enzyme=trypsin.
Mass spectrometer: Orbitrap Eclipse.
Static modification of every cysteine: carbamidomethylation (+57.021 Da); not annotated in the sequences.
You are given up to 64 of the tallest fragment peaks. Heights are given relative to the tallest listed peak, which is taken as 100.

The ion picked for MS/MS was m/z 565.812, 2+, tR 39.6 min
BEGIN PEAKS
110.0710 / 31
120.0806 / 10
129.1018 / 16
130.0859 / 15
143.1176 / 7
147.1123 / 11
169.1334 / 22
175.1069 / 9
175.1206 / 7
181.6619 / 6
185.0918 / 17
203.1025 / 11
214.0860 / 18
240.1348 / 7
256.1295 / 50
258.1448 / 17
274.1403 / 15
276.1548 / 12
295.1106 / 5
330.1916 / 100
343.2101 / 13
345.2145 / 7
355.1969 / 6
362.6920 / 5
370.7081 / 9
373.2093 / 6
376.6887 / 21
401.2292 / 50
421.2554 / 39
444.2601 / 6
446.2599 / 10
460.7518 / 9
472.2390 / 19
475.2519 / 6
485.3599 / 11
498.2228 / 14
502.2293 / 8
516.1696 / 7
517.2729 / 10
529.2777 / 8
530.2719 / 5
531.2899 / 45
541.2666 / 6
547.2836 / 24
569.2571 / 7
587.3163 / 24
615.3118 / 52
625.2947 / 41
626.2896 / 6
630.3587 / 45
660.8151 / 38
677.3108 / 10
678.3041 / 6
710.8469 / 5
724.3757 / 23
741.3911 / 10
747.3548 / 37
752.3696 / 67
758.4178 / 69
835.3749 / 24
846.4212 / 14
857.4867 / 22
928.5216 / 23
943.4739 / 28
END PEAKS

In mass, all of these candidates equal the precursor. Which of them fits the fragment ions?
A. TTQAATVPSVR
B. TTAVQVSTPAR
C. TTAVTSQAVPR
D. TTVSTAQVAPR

(B)

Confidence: 0.99
Peaks accounted for: 175.1069 = a2, 175.1206 = y1, 185.0918 = b2-H2O, 203.1025 = b2, 256.1295 = b3-H2O, 274.1403 = b3, 343.2101 = y3, 345.2145 = a4, 355.1969 = b4-H2O, 370.7081 = y7-H2O++, 373.2093 = b4, 444.2601 = y4, 531.2899 = y5, 630.3587 = y6, 741.3911 = y7-NH3, 758.4178 = y7, 857.4867 = y8, 928.5216 = y9
Further peaks fit a co-eluting peptide: REESLHPVGEDAVEK (3+, m/z 565.62): 147.1123 = y1, 276.1548 = y2, 446.2599 = y4, 502.2293 = b4, 615.3118 = b5, 747.3548 = y7, 752.3696 = b6, 846.4212 = y8, 943.4739 = y9